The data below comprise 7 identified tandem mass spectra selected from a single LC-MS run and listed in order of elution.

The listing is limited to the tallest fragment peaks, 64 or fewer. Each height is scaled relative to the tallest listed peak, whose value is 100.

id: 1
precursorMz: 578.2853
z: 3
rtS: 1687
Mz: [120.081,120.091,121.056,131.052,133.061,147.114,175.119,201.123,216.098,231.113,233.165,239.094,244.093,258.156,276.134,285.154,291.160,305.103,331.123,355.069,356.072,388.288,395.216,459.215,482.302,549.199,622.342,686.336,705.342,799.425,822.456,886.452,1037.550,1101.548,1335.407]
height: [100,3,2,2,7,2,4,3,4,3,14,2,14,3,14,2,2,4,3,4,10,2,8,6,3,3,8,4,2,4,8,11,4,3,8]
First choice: GAFIDQSQSLNIHM[Oxidation]R (confident)
Peak identities: 120.081 [immonium F] | 175.119 [y1] | 201.123 [int(SL)] | 216.098 [int(QS)] | 244.093 [int(DQ)] | 258.156 [y2-CH4SO] | 276.134 [b3] | 331.123 [int(DQS)] | 395.216 [y3-CH4SO] | 459.215 [y3] | 622.342 [y5-CH4SO] | 686.336 [y5] | 799.425 [y6] | 822.456 [y7-CH4SO] | 886.452 [y7] | 1037.550 [y9-CH4SO] | 1101.548 [y9]

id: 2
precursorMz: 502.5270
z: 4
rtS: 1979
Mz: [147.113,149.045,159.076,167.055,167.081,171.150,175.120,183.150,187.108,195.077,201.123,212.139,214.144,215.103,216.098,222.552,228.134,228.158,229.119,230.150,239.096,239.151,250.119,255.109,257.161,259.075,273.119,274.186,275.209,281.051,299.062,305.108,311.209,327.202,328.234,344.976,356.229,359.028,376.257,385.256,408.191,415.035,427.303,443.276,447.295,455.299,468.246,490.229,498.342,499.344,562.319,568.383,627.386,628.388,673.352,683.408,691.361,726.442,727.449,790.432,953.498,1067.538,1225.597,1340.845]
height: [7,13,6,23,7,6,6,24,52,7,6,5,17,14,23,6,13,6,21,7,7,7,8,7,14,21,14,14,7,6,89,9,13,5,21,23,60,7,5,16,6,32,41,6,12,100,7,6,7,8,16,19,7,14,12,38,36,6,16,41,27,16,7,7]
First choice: KGAVVIDVGTNYVEDATKK (confident)
Peak identities: 147.113 [y1] | 228.134 [int(GAV)] | 239.151 [b3-H2O] | 255.109 [int(GTN-H2O)] | 257.161 [b3] | 273.119 [int(GTN)] | 275.209 [y2] | 327.202 [int(GAVV)] | 328.234 [a4] | 356.229 [b4] | 376.257 [y3] | 427.303 [a5] | 447.295 [y4] | 455.299 [b5] | 468.246 [y8-H2O++] | 562.319 [y5] | 568.383 [b6] | 673.352 [y6-H2O] | 683.408 [b7] | 691.361 [y6] | 790.432 [y7] | 953.498 [y8] | 1067.538 [y9] | 1225.597 [y11]

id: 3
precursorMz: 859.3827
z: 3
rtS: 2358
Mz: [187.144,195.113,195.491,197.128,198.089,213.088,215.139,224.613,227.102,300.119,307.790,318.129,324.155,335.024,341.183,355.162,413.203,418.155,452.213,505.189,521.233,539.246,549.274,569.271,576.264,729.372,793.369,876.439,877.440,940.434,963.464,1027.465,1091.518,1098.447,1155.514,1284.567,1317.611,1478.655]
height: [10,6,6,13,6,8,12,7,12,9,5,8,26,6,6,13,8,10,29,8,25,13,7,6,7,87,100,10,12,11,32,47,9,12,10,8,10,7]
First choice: LTESYSSSQDPPEQSFPM[Oxidation]C[Carbamidomethyl]TLR (fairly confident)
Peak identities: 187.144 [a2] | 195.113 [int(PP)] | 197.128 [b2-H2O] | 213.088 [int(DP)] | 215.139 [b2] | 227.102 [int(PE)] | 300.119 [int(TES-H2O)] | 318.129 [int(TES)] | 324.155 [int(PPE)] | 355.162 [int(PEQ)] | 413.203 [b4-H2O] | 418.155 [int(SSQD)] | 452.213 [int(PPEQ)] | 539.246 [int(PPEQS)] | 549.274 [y4] | 569.271 [y9-H2O++] | 576.264 [b5-H2O] | 729.372 [y6-CH4SO] | 793.369 [y6] | 876.439 [y7-CH4SO] | 940.434 [y7] | 963.464 [y8-CH4SO] | 1027.465 [y8] | 1091.518 [y9-CH4SO] | 1098.447 [b10] | 1155.514 [y9] | 1284.567 [y10] | 1317.611 [y11-CH4SO] | 1478.655 [y12]

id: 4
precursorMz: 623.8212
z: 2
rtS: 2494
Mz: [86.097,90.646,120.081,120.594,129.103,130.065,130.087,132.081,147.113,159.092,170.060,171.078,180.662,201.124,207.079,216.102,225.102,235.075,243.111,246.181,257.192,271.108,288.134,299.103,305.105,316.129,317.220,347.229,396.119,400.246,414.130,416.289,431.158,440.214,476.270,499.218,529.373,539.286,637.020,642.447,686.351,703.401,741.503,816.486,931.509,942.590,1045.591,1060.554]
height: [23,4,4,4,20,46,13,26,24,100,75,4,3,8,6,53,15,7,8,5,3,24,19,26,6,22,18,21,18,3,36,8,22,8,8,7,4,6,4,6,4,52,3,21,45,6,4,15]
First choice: WEDIGGLETVK (confident)
Peak identities: 86.097 [immonium L/I] | 129.103 [y1-H2O] | 130.087 [y1-NH3] | 147.113 [y1] | 159.092 [immonium W] | 201.124 [int(TV)] | 246.181 [y2] | 288.134 [a2] | 316.129 [b2] | 347.229 [y3] | 431.158 [b3] | 476.270 [y4] | 703.401 [y7] | 816.486 [y8] | 931.509 [y9] | 1060.554 [y10]

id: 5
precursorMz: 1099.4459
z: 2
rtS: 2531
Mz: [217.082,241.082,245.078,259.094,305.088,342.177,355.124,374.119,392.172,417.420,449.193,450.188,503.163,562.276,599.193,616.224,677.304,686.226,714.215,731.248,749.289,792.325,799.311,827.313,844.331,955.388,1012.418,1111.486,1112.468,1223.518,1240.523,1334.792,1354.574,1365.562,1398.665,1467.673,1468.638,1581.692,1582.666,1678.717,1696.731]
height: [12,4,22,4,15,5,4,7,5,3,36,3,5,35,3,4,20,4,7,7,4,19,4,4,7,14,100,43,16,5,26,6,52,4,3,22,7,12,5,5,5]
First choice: DEEENNLNEVGYDDIGGC[Carbamidomethyl]R (fairly confident)
Peak identities: 217.082 [a2] | 241.082 [int(EE-H2O)] | 245.078 [b2] | 259.094 [int(EE)] | 342.177 [int(NNL)] | 374.119 [b3] | 392.172 [y3] | 449.193 [y4] | 503.163 [b4] | 562.276 [y5] | 599.193 [b5-H2O] | 677.304 [y6] | 714.215 [b6-NH3] | 731.248 [b6] | 792.325 [y7] | 827.313 [b7-NH3] | 844.331 [b7] | 955.388 [y8] | 1012.418 [y9] | 1111.486 [y10] | 1240.523 [y11] | 1354.574 [y12] | 1581.692 [y14] | 1678.717 [y15-NH3]

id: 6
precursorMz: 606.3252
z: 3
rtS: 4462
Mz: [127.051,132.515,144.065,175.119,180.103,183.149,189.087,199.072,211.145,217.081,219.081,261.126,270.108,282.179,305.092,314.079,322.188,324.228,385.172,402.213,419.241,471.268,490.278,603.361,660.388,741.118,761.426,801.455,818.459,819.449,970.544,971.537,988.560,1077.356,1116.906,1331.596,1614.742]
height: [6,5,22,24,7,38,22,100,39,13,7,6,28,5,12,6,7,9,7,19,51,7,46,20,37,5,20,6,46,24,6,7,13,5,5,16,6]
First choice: DTAPLIM[Oxidation]AGLGTGLAPFR (confident)
Peak identities: 175.119 [y1] | 183.149 [int(PL-CO)] | 189.087 [a2] | 199.072 [b2-H2O] | 211.145 [int(PL)] | 217.081 [b2] | 219.081 [int(M[Oxidation]A)] | 261.126 [int(IM[Oxidation])] | 270.108 [b3-H2O] | 282.179 [int(APL)] | 322.188 [y2] | 324.228 [int(PLI)] | 385.172 [b4] | 402.213 [y3-NH3] | 419.241 [y3] | 490.278 [y4] | 603.361 [y5] | 660.388 [y6] | 761.426 [y7] | 818.459 [y8] | 970.544 [y10-H2O] | 971.537 [y10-NH3] | 988.560 [y10]

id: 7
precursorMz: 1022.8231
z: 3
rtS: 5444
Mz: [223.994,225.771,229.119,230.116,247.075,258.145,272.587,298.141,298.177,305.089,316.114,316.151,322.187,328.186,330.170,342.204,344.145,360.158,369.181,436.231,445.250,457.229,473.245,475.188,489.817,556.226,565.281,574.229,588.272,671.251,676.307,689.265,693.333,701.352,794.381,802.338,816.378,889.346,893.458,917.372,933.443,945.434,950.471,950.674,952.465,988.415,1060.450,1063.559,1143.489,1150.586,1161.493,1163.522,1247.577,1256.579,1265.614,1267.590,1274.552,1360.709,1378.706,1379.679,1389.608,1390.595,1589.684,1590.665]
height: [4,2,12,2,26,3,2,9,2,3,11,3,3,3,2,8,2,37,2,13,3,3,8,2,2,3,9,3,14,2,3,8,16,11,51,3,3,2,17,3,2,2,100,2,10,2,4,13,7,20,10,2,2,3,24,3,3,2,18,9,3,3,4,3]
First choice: MDLIDLDEDTIDAEVLDSLGVTQENFR (confident)
Peak identities: 229.119 [int(DL)] | 247.075 [b2] | 258.145 [int(SLG)] | 298.141 [int(LDS-H2O)] | 316.114 [int(DAE)] | 316.151 [int(LDS)] | 322.187 [y2] | 328.186 [int(VLD)] | 342.204 [int(DLI)] | 344.145 [int(DLD)] | 360.158 [b3] | 436.231 [y3] | 445.250 [a4] | 457.229 [int(DLID)] | 473.245 [b4] | 565.281 [y4] | 588.272 [b5] | 676.307 [y5-NH3] | 693.333 [y5] | 701.352 [b6] | 794.381 [y6] | 816.378 [b7] | 893.458 [y7] | 933.443 [y8-NH3] | 945.434 [b8] | 950.471 [y8] | 1060.450 [b9] | 1063.559 [y9] | 1143.489 [b10-H2O] | 1150.586 [y10] | 1161.493 [b10] | 1256.579 [b11-H2O] | 1265.614 [y11] | 1378.706 [y12] | 1389.608 [b12] | 1589.684 [b14]

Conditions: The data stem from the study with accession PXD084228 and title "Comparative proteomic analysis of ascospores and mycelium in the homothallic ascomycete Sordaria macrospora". Sampled organism(s): Sordaria macrospora. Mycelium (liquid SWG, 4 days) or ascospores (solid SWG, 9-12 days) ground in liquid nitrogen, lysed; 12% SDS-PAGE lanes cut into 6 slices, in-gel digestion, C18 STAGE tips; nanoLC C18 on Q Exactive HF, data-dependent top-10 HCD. Sample conditions: genotype: wild type; medium: SWG medium. Protease: trypsin. Acquisition: HCD on Q Exactive HF.